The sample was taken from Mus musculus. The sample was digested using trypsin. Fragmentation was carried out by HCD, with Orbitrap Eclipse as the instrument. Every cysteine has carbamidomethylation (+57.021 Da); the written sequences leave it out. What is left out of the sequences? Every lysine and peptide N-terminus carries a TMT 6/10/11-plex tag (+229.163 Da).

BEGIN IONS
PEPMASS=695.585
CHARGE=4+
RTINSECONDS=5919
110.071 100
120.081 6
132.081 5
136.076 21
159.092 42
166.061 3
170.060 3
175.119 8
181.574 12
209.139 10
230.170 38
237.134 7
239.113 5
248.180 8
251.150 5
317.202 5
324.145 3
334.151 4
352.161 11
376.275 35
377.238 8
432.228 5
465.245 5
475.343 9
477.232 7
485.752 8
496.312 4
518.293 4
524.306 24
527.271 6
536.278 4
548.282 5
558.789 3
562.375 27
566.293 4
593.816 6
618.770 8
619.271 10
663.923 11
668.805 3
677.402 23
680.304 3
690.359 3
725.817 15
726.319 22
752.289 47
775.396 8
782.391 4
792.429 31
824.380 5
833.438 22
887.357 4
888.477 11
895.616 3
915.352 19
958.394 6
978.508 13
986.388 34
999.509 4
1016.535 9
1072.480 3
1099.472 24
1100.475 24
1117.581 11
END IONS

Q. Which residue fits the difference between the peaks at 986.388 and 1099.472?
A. The spacing of 113.084 matches leucine or isoleucine (L/I), whose residue mass is 113.084.

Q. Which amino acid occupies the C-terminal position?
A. Lysine, i.e. K.

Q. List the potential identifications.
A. SCCDYALHVDITHWN[+0.9840]DSVK - secure, 99%

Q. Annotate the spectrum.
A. 110.071 (H immonium) | 136.076 (Y immonium) | 159.092 (W immonium) | 209.139 (HV-CO internal) | 230.170 (tag ion) | 237.134 (HV internal) | 239.113 (TH internal) | 251.150 (LH internal) | 317.202 (b1) | 324.145 (HW internal) | 352.161 (HVD internal) | 376.275 (y1) | 465.245 (LHVD internal) | 475.343 (y2) | 477.232 (b2) | 562.375 (y3) | 618.770 (b8++) | 619.271 (b8++ isotope) | 677.402 (y4) | 725.817 (b10++) | 726.319 (b10++ isotope) | 752.289 (b4) | 775.396 (y5-NH3) | 792.429 (y5) | 887.357 (a5) | 915.352 (b5) | 958.394 (a6) | 978.508 (y6) | 986.388 (b6) | 1099.472 (b7) | 1100.475 (b16-H2O++)

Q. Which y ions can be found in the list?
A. y1, y2, y3, y4, y5 and y6.

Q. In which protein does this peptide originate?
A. Dihydropyrimidinase-related protein 3 (Dpysl3, Q62188), residues 131 to 149.

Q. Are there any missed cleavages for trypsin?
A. No missed sites.

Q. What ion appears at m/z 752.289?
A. m/z 752.289 is due to b4, that is, the first 4 residues (SCCD), charge 1+.